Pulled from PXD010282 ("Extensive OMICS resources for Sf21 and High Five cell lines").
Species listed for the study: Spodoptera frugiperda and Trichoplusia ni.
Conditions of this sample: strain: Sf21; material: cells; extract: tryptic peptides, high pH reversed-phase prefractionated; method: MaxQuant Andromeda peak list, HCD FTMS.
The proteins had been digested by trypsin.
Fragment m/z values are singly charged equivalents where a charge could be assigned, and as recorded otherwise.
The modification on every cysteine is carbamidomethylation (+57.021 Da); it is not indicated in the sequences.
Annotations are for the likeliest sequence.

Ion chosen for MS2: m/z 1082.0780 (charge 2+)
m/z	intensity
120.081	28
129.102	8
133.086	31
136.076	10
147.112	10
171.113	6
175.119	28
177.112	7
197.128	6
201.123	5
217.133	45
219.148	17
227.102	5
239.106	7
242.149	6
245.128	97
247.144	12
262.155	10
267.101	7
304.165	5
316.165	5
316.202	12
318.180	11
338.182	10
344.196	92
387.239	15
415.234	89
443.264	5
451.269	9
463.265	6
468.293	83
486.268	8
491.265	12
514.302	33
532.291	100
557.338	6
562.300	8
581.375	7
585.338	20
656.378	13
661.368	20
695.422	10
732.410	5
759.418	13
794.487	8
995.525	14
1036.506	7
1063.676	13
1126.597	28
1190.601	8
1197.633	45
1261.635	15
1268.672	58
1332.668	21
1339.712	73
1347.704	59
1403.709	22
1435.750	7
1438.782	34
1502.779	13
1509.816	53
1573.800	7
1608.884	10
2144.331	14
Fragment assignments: 120.08 -> imm F, 175.12 -> y1, 219.15 -> a2, 242.15 -> int AVA, 247.14 -> b2, 316.20 -> a3, 318.18 -> int FVA, 344.20 -> b3, 415.23 -> int PFVA, 443.26 -> int VPFV, 468.29 -> y4-CH4SO, 491.27 -> b4, 514.30 -> int PFVAV, 532.29 -> y4, 581.38 -> y5-CH4SO, 585.34 -> int PFVAVA, 661.37 -> b6, 695.42 -> y6-CH4SO, 759.42 -> y6, 794.49 -> y7-CH4SO, 1126.60 -> y9-CH4SO, 1190.60 -> y9, 1197.63 -> y10-CH4SO, 1261.64 -> y10, 1268.67 -> y11-CH4SO, 1332.67 -> y11, 1339.71 -> y12-CH4SO, 1403.71 -> y12, 1438.78 -> y13-CH4SO, 1502.78 -> y13, 1509.82 -> y14-CH4SO, 1608.88 -> y15-CH4SO
Call: FVPFVAVAAANW[+31.9898]VNIPLM[+15.9949]R
P(correct): 85%
Modifications: dioxidation on W12 and oxidation on M18
Theoretical neutral mass: 2162.1347 Da
Precursor mass error: +3.1 ppm
Matched intensity: 68%
Cleavages seen: 11 of 18
Observed mass: 2162.141 Da